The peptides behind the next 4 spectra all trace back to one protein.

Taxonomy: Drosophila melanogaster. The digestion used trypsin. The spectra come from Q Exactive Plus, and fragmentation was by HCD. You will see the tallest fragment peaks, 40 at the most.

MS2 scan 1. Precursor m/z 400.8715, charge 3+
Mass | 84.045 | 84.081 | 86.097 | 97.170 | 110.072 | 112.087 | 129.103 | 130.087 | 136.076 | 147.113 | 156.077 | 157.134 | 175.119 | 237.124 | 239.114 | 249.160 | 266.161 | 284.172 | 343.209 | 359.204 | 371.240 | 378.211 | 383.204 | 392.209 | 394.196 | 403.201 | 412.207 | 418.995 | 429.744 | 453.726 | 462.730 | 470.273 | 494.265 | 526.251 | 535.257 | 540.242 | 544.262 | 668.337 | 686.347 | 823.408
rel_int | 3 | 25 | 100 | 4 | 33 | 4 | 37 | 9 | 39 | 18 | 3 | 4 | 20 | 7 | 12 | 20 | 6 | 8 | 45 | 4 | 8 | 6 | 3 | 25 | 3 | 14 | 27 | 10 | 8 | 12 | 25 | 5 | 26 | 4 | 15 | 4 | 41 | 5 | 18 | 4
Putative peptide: LYTHSESVHK (confidence 0.99)
Interpreted peaks: imm. L/I at 86.097 | y9++ at 544.262 | imm. Y at 136.076 | y1-H2O at 129.103 | imm. H at 110.072 | y7++ at 412.207 | imm. K-NH3 at 84.081 | y8++ at 462.730 | a2 at 249.160 | y1 at 147.113 | y6 at 686.347 | y9-H2O++ at 535.257 | y7-H2O++ at 403.201 | internal TH at 239.114 | y8-H2O++ at 453.726 | y1-NH3 at 130.087 | y2 at 284.172 | y2-H2O at 266.161 | y6-H2O at 668.337 | y4 at 470.273 | y7 at 823.408 | imm. E-H2O at 84.045

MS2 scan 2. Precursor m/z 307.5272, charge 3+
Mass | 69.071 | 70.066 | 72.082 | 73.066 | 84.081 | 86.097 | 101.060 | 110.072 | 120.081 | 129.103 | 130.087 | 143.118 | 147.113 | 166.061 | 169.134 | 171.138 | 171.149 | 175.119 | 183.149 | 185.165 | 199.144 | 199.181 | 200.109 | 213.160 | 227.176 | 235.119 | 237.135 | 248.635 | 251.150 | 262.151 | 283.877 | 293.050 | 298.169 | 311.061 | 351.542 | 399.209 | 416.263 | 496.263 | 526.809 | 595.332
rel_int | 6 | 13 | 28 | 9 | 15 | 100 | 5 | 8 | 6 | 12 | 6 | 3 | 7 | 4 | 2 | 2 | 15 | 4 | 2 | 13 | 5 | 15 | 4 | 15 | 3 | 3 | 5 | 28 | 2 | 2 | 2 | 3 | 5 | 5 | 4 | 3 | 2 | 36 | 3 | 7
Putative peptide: IIVVPHSR (confidence 0.99)
Interpreted peaks: imm. L/I at 86.097 | y4 at 496.263 | y4++ at 248.635 | imm. V at 72.082 | a2 at 199.181 | internal IV at 213.160 | internal VV-CO at 171.149 | internal IV-CO at 185.165 | imm. P at 70.066 | imm. H at 110.072 | y5 at 595.332 | y5++ at 298.169 | internal VV at 199.144 | y3++ at 200.109 | y1 at 175.119 | y3 at 399.209 | internal PH at 235.119 | b2 at 227.176 | y2 at 262.151

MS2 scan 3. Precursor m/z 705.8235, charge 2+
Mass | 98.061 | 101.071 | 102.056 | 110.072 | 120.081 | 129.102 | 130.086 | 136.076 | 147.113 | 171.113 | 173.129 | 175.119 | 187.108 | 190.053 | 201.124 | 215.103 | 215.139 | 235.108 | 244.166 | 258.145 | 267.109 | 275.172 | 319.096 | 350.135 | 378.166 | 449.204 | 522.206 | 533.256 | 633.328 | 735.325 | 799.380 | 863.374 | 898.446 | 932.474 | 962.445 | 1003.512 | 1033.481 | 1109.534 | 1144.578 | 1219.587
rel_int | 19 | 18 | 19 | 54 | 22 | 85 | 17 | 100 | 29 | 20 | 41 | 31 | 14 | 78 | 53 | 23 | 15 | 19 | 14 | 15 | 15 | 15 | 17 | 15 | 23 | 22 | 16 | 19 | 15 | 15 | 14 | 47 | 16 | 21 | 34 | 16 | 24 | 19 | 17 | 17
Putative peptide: VDYAVNQVM(ox)C(nem)K (confidence 0.99)
Interpreted peaks: imm. Y at 136.076 | y1-H2O at 129.102 | y6 at 863.374 | y7 at 962.445 | y1 at 147.113 | y8 at 1033.481 | b3 at 378.166 | b2 at 215.103 | b4 at 449.204 | imm. Q at 101.071 | y1-NH3 at 130.086 | y7-CH4SO at 898.446 | y3 at 522.206 | internal DYA at 350.135 | y6-CH4SO at 799.380 | a2 at 187.108

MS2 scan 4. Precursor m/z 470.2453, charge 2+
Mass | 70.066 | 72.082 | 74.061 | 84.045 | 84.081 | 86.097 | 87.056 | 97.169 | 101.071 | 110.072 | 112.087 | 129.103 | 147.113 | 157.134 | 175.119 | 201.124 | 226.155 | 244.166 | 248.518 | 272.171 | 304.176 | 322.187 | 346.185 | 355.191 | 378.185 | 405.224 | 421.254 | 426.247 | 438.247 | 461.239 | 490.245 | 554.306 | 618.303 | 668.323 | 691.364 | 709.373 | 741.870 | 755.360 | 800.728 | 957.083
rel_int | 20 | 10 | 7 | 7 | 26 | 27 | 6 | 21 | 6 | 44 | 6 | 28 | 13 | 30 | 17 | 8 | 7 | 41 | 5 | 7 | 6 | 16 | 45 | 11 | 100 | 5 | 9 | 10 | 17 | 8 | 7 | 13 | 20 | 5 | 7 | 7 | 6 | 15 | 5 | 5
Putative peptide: AIHQM(ox)APR (confidence 0.99)
Interpreted peaks: y6++ at 378.185 | y6-CH4SO++ at 346.185 | imm. H at 110.072 | a2 at 157.134 | imm. L/I at 86.097 | imm. P at 70.066 | y5 at 618.303 | precursor-CH4SO++ at 438.247 | y1 at 175.119 | b3 at 322.187 | y6 at 755.360 | y5-CH4SO at 554.306 | y4-CH4SO at 426.247 | precursor-H2O++ at 461.239 | imm. Q-NH3 at 84.045 | y2 at 272.171 | y4 at 490.245 | y6-CH4SO at 691.364 | b3-H2O at 304.176 | imm. R-NH3 at 112.087 | imm. Q at 101.071 | b6 at 668.323

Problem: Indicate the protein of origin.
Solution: Uncharacterized protein, isoform A (Dmel\CG8001, Q9W091).

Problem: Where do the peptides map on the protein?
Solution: VDYAVNQVMCK (256-266), LYTHSESVHK (412-421), IIVVPHSR (422-429), AIHQMAPR (503-510).

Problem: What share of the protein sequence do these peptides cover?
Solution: That is 37 of 748 residues, so 5%.